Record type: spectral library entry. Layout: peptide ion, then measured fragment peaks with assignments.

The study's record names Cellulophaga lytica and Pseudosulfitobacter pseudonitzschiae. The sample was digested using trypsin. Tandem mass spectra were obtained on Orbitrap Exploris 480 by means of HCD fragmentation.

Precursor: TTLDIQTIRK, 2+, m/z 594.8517
BEGIN PEAKS
120.081[6]
129.102[13] "y1-H2O"
130.086[18] "y1-NH3"
147.113[8] "y1"
157.097[9]
175.107[38] "a2"
185.092[18] "b2-H2O"
187.144[17] "internal TL-CO"
201.124[5] "internal LD-CO"
203.102[47] "b2"
215.139[12] "internal TL"
229.118[5] "internal LD"
298.176[19] "b3-H2O"
303.215[10] "y2"
330.166[7] "internal TLD"
379.748[12] "y6^2"
413.205[7] "b4-H2O"
416.299[7] "y3"
431.214[28] "b4"
437.262[13] "y7^2"
493.804[44] "y8^2"
517.348[27] "y4"
544.326[26] "y9^2"
563.833[11]
585.344[8]
585.846[12] "parent-H2O^2"
628.384[5] "y5-NH3"
645.404[64] "y5"
727.416[5]
745.416[7]
758.489[54] "y6"
856.488[7] "y7-NH3"
858.502[6]
873.516[100] "y7"
940.536[4]
945.558[7]
969.582[5] "y8-NH3"
974.477[7]
986.600[76] "y8"
1087.652[5] "y9"
END PEAKS
Probability: 99%